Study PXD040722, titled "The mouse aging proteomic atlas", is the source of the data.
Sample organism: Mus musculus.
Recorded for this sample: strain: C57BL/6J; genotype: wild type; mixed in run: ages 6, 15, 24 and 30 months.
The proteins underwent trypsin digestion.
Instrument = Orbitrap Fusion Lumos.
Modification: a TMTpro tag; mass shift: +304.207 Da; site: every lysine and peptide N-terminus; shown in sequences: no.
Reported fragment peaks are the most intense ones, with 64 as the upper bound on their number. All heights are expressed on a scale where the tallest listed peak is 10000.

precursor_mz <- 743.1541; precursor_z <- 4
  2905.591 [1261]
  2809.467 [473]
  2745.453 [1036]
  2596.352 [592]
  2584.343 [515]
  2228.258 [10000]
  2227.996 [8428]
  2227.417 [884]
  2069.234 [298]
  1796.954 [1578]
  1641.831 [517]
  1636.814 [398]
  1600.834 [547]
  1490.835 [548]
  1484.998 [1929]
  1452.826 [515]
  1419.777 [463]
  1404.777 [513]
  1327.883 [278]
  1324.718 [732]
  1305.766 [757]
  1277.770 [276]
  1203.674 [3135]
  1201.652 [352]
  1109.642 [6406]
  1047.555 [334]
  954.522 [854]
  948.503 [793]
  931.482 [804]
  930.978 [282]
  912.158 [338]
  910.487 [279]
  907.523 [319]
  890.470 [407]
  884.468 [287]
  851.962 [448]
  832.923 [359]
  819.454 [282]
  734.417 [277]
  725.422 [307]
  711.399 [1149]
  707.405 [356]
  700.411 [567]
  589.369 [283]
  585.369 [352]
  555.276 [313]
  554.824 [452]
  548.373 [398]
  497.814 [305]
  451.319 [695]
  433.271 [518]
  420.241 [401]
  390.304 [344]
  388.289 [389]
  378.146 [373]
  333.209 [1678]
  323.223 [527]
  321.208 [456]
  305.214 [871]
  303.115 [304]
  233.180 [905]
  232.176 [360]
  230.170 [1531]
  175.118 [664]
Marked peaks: 175.118: y1 | 907.523: y5 | 1203.674: y8 | 832.923: y12++ | 930.978: y14++ | 433.271: b1 | 497.814: b3++ | 1109.642: b4 | 1305.766: b6 | 1490.835: b8 | 819.454: b9++ | 1600.834: y12-CH4SO | 1796.954: y14-CH4SO | 1277.770: a6 | 305.214: tag ion
Top hit: QKEDPVANM[Oxidation]EPAQGENKR
Chance of being right: 99%
Competing matches: -
Mods: oxidation on M9 | Elemental formula: C107[13C]21H212N30[15N]6O41S | Theoretical neutral mass: 2968.5858 Da | Backbone bonds with an ion: 9 of 17 | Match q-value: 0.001 | Residues whose order the peaks leave open: K2-E3, P5-V6, A7-N8, P11-Q13, G14-K17